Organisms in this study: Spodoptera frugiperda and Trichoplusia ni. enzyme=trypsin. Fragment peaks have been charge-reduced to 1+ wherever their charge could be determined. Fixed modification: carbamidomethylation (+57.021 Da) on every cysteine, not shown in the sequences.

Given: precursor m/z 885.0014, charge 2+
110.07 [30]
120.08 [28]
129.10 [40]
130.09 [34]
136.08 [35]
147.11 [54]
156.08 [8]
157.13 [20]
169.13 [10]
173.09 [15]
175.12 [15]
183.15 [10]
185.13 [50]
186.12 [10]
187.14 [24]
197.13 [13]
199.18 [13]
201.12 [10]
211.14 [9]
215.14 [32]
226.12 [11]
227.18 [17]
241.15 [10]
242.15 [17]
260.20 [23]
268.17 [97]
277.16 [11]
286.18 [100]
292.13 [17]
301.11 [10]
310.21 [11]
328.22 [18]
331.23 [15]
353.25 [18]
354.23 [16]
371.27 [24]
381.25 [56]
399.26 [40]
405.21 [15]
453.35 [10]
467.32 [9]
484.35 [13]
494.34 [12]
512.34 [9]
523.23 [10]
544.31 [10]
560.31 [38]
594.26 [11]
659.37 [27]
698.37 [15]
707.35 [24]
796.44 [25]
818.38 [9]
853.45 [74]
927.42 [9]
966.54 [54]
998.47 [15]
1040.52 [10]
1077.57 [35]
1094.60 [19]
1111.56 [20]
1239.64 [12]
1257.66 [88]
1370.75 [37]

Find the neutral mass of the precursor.
Applying (m/z − 1.00728) × 2 yields 1767.988 Da.

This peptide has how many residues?
16 residues in total.

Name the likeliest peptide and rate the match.
LATLLYQLGHVNDALK
Posterior probability: 99%

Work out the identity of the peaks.
H immonium: 110.07
y1-H2O: 129.10
y1-NH3: 130.09
Y immonium: 136.08
y1: 147.11
a2: 157.13
internal-AT: 173.09
b2: 185.13
internal-TL-CO: 187.14
internal-TL-H2O: 197.13
internal-LL-CO: 199.18
internal-TL: 215.14
internal-LL: 227.18
internal-QL: 242.15
y2: 260.20
b3-H2O: 268.17
internal-LY: 277.16
b3: 286.18
internal-YQ: 292.13
internal-NDA: 301.11
internal-TLL-H2O: 310.21
internal-TLL: 328.22
y3: 331.23
a4: 371.27
b4-H2O: 381.25
b4: 399.26
internal-LYQ: 405.21
a5: 484.35
b5-H2O: 494.34
b5: 512.34
y5: 560.31
y6: 659.37
y7: 796.44
y8: 853.45
y9: 966.54
y10-NH3: 1077.57
y10: 1094.60
y11-H2O: 1239.64
y11: 1257.66
y12: 1370.75

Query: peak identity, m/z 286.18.
The signal at m/z 286.18 corresponds to b3, namely the first 3 residues (LAT), charge 1+.